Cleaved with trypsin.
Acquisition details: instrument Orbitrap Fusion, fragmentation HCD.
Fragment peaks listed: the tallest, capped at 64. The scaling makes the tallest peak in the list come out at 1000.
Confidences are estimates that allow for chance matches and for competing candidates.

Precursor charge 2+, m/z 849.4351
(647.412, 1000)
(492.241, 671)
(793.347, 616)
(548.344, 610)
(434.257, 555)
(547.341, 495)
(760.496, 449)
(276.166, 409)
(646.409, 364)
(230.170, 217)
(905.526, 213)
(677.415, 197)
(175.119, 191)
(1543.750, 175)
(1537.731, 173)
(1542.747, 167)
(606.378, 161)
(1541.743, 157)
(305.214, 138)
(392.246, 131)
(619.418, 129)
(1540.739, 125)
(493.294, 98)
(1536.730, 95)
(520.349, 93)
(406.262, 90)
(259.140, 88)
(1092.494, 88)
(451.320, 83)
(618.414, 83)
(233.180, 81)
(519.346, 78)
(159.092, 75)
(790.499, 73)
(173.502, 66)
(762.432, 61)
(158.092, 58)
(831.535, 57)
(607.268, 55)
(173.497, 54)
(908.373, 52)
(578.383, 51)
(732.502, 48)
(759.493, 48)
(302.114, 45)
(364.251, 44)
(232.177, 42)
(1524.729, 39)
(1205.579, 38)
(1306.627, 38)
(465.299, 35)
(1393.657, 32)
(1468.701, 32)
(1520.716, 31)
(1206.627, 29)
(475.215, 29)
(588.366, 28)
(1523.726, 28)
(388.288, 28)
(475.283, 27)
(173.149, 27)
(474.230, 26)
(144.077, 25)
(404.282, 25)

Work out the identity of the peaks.
y1 +R 175.119 | y2 +T 276.166 | y4 +SE 492.241 | y5 +D 607.268 | y6 +W 793.347 | y7 +D 908.373 | y9 +AI 1092.494 | y10 +L 1205.579 | y11 +T 1306.627 | b1 +[TMTpro]-S 392.246 | b2 +T 493.294 | b3 +L 606.378 | b4 +A 677.415 | b5 +I 790.499 | b6 +D 905.526 | b8 +WD 1206.627 | y1-NH3 158.092 | y2-NH3 259.140 | y4-H2O 474.230 | y4-NH3 475.215 | b2-H2O 475.283 | b3-H2O 588.366 | a1 364.251 | a2 465.299 | a3 578.383 | W immonium 159.092 | intact tag 305.214

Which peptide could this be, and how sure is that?
[TMTpro]-STLAIDWDSETR
Assignment confidence: 0.99
Alternatives: -

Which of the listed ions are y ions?
y1, y2, y4, y5, y6, y7, y9, y10 and y11.

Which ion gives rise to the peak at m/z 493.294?
Peak m/z 493.294 -> b2: the first 2 residues (ST), charge 1+.

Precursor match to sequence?
That is an error of -2.1 ppm, since the calculated m/z is 849.4369.